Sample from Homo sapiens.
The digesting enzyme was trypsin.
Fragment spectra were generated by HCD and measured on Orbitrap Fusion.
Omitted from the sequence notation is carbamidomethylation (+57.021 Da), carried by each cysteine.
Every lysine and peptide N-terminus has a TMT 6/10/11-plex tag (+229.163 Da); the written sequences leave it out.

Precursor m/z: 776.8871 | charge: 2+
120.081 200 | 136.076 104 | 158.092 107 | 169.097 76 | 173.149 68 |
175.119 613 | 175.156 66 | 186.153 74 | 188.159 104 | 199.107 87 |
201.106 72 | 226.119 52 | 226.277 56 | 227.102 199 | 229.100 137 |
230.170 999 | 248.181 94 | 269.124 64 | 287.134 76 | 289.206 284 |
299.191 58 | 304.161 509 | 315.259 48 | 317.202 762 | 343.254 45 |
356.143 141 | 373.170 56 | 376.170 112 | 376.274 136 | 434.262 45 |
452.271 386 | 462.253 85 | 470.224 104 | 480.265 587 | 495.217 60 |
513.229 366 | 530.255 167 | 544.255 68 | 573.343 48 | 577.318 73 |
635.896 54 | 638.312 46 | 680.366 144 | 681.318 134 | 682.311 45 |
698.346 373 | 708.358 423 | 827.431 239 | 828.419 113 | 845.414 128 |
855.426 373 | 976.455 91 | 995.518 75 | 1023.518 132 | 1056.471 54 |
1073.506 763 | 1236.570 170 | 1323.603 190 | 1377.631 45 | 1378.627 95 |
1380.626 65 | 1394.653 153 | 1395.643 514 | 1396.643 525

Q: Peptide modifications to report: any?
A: No modification to report.

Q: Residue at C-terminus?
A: Arginine (R)

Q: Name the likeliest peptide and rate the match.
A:
#1 SYPMFPAPEER, 99%

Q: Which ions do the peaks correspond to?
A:
175.119  y1 +R
304.161  y2 +E
530.255  y4 +PE
698.346  y6 +PA
845.414  y7 +F
976.455  y8 +M
1073.506  y9 +P
1236.570  y10 +Y
317.202  b1 +S
480.265  b2 +Y
577.318  b3 +P
708.358  b4 +M
855.426  b5 +F
1023.518  b7 +PA
158.092  y1-17
287.134  y2-17
513.229  y4-17
681.318  y6-17
1056.471  y9-17
462.253  b2-18
289.206  a1
452.271  a2
680.366  a4
827.431  a5
995.518  a7
169.097  int. PA
199.107  int. PE-28
201.106  int. PM-28
227.102  int. PE
229.100  int. PM
356.143  int. PEE
376.170  int. PMF
544.255  int. PMFPA
120.081  immonium F
136.076  immonium Y
230.170  whole tag

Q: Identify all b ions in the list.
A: b1, b2, b3, b4, b5 and b7.

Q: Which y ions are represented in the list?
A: y1, y2, y4, y6, y7, y8, y9 and y10.

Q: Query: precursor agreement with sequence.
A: The error is +0.1 ppm relative to the theoretical m/z of 776.8870.

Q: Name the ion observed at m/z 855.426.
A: m/z 855.426 corresponds to b5, i.e. the first 5 residues (SYPMF), charge 1+.